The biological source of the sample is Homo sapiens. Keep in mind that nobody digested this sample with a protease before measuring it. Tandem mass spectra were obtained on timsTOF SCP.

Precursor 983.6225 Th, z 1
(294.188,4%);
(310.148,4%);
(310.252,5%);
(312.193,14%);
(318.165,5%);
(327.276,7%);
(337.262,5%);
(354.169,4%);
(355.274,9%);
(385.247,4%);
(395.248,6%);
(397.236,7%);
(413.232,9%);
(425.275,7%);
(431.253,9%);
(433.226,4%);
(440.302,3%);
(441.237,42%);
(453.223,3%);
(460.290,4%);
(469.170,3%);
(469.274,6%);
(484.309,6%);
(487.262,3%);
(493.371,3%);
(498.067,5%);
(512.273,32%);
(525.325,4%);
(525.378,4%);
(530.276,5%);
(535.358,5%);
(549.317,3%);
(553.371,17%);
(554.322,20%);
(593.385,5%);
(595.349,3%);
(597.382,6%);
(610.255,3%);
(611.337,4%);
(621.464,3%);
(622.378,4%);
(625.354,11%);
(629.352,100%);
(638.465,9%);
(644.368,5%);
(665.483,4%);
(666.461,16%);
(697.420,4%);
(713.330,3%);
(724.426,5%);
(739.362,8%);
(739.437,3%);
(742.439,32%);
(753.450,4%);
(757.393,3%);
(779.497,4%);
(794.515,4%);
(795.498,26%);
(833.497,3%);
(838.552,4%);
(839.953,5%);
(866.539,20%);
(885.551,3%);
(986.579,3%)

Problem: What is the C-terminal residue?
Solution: Residue: valine (V).

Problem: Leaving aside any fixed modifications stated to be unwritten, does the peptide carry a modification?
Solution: No.

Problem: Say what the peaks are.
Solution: 318.165 is y3 +EAV | 431.253 is y4 +L | 629.352 is y6 +PT | 742.439 is y7 +L | 355.274 is b3 +KIL | 553.371 is b5 +PT | 666.461 is b6 +L | 795.498 is b7 +E | 866.539 is b8 +A | 413.232 is y4-H2O | 611.337 is y6-H2O | 724.426 is y7-H2O | 535.358 is b5-H2O | 327.276 is a3 | 525.378 is a5 | 638.465 is a6 | 838.552 is a8 | 294.188 is internal-LPT-H2O | 312.193 is internal-LPT | 425.275 is internal-ILPT | 441.237 is internal-PTLE | 512.273 is internal-PTLEA

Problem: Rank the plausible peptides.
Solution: KILPTLEAV [99%]

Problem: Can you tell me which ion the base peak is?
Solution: That peak, m/z 629.352, is y6: the last 6 residues (PTLEAV), charge 1+.

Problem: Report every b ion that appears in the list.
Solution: b3, b5, b6, b7 and b8.

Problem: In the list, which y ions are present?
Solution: y3, y4, y6 and y7.